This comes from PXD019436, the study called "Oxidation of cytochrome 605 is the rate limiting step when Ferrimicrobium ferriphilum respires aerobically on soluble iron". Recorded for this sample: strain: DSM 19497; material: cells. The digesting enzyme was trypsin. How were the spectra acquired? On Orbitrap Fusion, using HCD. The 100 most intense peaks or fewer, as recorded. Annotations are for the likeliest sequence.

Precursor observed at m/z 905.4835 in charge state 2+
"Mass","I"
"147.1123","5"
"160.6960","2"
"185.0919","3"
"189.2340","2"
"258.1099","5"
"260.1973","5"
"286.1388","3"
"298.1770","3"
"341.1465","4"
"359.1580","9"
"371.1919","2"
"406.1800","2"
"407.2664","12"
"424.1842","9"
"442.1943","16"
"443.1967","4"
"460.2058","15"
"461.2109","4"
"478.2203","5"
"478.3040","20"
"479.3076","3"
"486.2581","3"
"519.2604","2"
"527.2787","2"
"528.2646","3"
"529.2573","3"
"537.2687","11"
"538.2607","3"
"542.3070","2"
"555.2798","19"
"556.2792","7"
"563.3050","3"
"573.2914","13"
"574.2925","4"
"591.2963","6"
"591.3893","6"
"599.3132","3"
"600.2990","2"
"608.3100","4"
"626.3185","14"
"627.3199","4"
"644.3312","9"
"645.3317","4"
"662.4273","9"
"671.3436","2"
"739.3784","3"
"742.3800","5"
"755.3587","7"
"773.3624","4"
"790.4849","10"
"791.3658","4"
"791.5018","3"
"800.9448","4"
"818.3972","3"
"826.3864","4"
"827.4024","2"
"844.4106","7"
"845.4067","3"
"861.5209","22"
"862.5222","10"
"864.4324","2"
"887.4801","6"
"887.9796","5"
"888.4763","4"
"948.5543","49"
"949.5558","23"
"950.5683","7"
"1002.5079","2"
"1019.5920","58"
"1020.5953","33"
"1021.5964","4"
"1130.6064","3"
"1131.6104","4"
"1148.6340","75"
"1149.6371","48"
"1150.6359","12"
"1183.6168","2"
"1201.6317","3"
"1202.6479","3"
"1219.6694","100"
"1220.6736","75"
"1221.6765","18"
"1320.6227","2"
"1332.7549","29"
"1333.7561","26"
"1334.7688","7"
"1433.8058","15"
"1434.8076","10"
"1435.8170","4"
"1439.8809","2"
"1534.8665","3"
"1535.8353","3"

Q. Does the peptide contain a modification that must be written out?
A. Negative.

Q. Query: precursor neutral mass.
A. Computed: 1808.952 Da. Method: (m/z − 1.00728) × 2.

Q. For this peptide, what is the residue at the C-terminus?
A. Lysine [K].

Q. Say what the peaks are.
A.
* 147.1123 = y1
* 260.1973 = y2
* 407.2664 = y3
* 478.3040 = y4
* 591.3893 = y5
* 662.4273 = y6
* 790.4849 = y7
* 861.5209 = y8
* 948.5543 = y9
* 1019.5920 = y10
* 1148.6340 = y11
* 1219.6694 = y12
* 1332.7549 = y13
* 1433.8058 = y14
* 478.2203 = b5
* 591.2963 = b6
* 1131.6104 = y11-NH3
* 258.1099 = b3-H2O
* 359.1580 = b4-H2O
* 460.2058 = b5-H2O
* 573.2914 = b6-H2O
* 644.3312 = b7-H2O
* 773.3624 = b8-H2O
* 844.4106 = b9-H2O
* 563.3050 = a6
* 461.2109 = b5-H2O iso1
* 479.3076 = y4 iso1
* 574.2925 = b6-H2O iso1
* 645.3317 = b7-H2O iso1
* 845.4067 = b9-H2O iso1
* 862.5222 = y8 iso1
* 949.5558 = y9 iso1
* 1020.5953 = y10 iso1
* 1021.5964 = y10 iso2
* 1149.6371 = y11 iso1
* 1150.6359 = y11 iso2
* 1220.6736 = y12 iso1
* 1221.6765 = y12 iso2
* 1333.7561 = y13 iso1
* 1334.7688 = y13 iso2
* 1434.8076 = y14 iso1
* 1435.8170 = y14 iso2

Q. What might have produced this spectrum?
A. SSTTTLAEASAQALAFLK - 99%